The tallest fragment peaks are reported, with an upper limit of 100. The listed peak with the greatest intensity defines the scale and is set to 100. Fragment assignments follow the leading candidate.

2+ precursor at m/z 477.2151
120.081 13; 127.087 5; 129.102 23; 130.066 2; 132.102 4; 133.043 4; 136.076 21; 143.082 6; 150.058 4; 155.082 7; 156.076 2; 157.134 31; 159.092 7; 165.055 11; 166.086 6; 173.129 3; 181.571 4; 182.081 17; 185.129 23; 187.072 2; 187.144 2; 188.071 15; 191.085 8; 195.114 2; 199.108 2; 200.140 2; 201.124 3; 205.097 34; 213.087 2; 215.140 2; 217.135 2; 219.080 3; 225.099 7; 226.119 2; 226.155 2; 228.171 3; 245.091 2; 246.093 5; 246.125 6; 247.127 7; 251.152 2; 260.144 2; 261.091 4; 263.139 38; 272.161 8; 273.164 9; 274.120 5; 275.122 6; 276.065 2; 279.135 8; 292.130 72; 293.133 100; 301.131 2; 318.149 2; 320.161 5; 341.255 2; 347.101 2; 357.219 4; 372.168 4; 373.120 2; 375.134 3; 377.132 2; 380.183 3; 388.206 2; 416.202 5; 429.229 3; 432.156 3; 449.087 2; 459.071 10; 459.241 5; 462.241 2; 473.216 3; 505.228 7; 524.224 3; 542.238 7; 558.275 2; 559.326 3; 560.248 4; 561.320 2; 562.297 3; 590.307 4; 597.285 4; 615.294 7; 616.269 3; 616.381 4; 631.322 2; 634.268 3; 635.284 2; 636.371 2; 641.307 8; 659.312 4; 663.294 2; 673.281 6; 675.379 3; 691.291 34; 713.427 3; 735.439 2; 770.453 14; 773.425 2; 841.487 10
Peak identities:
y(1)+ +F 166.09
y(2)+ +P 263.14
y(3)+ +G 320.16
b(2)+ +KM 260.14
b(5)+ +GGM 505.23
b(6)+ +E 634.27
b(7)+ +G 691.29
b(7)-H2O+ 673.28
a(7)+ 663.29
F immonium 120.08
Peptide call: KMGGMEGPF
Match confidence: 0.90
Modifications: none; Precursor mass error: +1.0 ppm; Explained intensity: 15%; Bonds covered: 5 of 8; Protein's organism: Homo sapiens; Termini: one end was not made by the enzyme; Stretches of unproven order: K1-M2, G3-M5

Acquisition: The biological source of the sample is Homo sapiens. Digestion was done with chymotrypsin. Mass spectrometer: Orbitrap Eclipse. Fragmentation method: HCD.